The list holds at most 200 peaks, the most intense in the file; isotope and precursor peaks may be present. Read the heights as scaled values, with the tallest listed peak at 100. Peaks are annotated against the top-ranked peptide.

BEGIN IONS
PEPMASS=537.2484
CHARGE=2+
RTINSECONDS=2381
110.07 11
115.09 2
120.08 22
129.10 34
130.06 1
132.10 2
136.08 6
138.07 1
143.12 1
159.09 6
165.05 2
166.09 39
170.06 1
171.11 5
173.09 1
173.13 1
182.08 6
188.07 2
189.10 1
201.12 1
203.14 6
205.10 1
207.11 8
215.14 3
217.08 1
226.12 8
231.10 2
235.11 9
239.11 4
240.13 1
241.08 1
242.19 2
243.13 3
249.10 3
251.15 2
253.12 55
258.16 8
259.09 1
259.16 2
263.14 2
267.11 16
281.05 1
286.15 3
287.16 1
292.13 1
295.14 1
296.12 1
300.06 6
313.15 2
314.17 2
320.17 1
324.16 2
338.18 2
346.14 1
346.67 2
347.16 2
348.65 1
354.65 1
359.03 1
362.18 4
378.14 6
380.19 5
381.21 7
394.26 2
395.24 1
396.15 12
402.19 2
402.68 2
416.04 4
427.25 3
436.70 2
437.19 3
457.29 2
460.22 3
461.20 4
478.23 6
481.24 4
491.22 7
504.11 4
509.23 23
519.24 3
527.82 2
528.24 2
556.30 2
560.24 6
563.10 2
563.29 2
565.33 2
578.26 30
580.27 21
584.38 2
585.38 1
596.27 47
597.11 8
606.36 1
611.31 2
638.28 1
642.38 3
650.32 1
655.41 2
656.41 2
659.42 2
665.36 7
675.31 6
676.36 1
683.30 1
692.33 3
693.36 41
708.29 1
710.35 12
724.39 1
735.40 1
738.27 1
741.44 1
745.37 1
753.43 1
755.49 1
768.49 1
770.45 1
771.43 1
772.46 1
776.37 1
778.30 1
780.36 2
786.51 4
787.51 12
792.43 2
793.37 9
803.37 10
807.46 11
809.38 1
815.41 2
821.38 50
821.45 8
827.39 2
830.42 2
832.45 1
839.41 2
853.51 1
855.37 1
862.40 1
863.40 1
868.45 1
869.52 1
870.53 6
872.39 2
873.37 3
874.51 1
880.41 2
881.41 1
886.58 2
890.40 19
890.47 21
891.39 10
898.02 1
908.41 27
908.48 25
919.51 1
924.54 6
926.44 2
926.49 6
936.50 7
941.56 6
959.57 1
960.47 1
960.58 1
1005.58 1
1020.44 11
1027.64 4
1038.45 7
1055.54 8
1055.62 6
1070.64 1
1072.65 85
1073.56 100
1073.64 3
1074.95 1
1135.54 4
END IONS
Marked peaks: Imm-H = 110.07; Imm-F = 120.08; y(1) = 166.09; a(2) = 231.10; y(2)-H2O = 235.11; b(2)-H2O = 241.08; y(2) = 253.12; b(2) = 259.09; internal SPQ-H2O = 295.14; internal SPQ = 313.15; internal HLS-H2O = 320.17; internal HLS = 338.18; b(6)++ = 347.16; internal EHL-H2O = 362.18; b(3)-H2O = 378.14; internal EHL = 380.19; b(3) = 396.15; b(7)-H2O++ = 402.19; b(7)-NH3++ = 402.68; y(4)-H2O = 460.22; y(4)-NH3 = 461.20; y(4) = 478.23; a(4) = 481.24; b(4)-H2O = 491.22; b(4) = 509.23; p-H2O++ = 528.24; b(5)-H2O = 578.26; b(5) = 596.27; b(6)-H2O = 675.31; b(7)-H2O = 803.37; y(7) = 815.41; b(7) = 821.38; a(8) = 880.41; a(8) isotope = 881.41; b(8)-H2O = 890.40; b(8) = 908.41; y(8)-H2O = 926.44
Rank 1: EEHLSPQSF (prob. 95%)
Formula: C47H68N12O17; Monoisotopic mass: 1072.4825 Da; Mass error: -0.3 ppm; Cleavages seen: 7 of 8; Protein match: 5'-3' exoribonuclease 1 (XRN1, Q8IZH2); Position in protein: 1344-1352

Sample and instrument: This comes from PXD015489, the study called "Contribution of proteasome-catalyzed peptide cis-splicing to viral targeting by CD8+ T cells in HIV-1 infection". This sample is of Homo sapiens origin. Recorded for this sample: strain: C8166; material: T cell line cells; treatment: uninfected; extract: HLA class I-bound peptides (W6/32 immunoprecipitation). The workflow contained no protease digestion step. Run on Orbitrap Fusion Lumos.